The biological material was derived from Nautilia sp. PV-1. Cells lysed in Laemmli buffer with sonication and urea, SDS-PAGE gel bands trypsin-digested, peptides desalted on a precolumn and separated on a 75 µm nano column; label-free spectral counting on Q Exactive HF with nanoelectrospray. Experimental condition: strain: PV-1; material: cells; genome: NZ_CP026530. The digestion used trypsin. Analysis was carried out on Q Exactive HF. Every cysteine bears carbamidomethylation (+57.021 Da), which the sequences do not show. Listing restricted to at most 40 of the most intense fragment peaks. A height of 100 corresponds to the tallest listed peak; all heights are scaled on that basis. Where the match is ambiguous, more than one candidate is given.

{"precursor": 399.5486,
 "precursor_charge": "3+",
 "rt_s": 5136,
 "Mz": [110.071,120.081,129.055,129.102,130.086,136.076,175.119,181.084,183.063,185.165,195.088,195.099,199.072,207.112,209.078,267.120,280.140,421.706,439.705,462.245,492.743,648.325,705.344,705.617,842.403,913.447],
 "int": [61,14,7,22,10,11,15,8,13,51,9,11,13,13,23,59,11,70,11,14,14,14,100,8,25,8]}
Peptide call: VIAAHGWWTR [very strong, 99%]
PTMs: none
Source protein: Methionine--tRNA ligase (metG, B9L5J8)
Neutral mass: 1195.624 Da
Order taken from the database: V1-I2, W8-T9
Peaks accounted for:
175.119	y1 +R
462.245	y3 +WT
648.325	y4 +W
705.344	y5 +G
842.403	y6 +H
421.706	y6++
913.447	y7 +A
492.743	y8++ +A
185.165	a2
195.088	internal HG
280.140	internal AAH
110.071	immonium H